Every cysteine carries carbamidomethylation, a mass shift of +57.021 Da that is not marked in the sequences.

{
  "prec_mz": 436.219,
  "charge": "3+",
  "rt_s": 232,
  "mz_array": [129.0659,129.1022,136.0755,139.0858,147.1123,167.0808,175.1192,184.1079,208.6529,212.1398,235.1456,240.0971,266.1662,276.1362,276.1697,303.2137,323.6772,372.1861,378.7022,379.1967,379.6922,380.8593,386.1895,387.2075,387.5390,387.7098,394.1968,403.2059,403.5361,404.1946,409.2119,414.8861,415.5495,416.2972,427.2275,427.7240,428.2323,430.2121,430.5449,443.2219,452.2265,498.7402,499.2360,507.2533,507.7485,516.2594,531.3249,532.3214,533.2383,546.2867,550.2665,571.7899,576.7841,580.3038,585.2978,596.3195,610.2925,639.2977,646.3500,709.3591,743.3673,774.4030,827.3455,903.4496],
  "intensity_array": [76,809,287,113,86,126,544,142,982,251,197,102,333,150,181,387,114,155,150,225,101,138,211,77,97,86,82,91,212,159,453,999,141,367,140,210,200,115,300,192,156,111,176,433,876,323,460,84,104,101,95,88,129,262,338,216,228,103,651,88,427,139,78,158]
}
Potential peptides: {"M(ox)KQEQDDLKR": "almost certain"}
Modifications: oxidation on M1
Calculated mass: 1305.6347 Da
Bonds covered: 9 of 9
Neutral mass: 1305.635 Da
Marked peaks: p-CH4SO³⁺ (414.8861), y3²⁺ (208.6529), y8-NH3²⁺ (507.7485), y5 (646.3500), y1 (175.1192), y4 (531.3249), y8-H2O²⁺ (507.2533), y2 (303.2137), y3 (416.2972), y4²⁺ (266.1662), y8²⁺ (516.2594), p-NH3³⁺ (430.5449), y9²⁺ (580.3038), b2-CH4SO (212.1398), y6-NH3²⁺ (379.1967), b3-H2O (386.1895), y7-H2O²⁺ (443.2219), b3 (404.1946), y7 (903.4496), y7²⁺ (452.2265), y6-H2O²⁺ (378.7022), b2 (276.1362), y6 (774.4030), p-H2O³⁺ (430.2121), y5²⁺ (323.6772), b4 (533.2383), y9³⁺ iso1 (387.5390), y9-NH3²⁺ (571.7899), y6²⁺ (387.7098), y9³⁺ (387.2075)

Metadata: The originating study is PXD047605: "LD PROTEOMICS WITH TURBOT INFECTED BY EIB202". Source species: Scophthalmus maximus. enzyme=trypsin. How were the spectra acquired? On Q Exactive HF, using HCD.